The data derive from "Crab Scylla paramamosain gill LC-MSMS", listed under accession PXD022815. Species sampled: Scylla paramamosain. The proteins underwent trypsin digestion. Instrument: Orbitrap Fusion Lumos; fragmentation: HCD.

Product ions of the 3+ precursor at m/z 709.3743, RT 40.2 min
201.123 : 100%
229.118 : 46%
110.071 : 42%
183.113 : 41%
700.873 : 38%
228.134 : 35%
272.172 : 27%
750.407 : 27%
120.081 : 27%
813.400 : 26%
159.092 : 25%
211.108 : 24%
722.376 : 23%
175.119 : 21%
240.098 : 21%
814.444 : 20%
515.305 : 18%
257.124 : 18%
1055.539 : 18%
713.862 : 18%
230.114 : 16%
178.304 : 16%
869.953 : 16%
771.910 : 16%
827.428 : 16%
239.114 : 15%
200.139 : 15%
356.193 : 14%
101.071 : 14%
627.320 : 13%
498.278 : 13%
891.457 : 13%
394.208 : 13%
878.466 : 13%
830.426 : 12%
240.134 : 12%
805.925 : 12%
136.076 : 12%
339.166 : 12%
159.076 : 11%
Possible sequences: no reliable match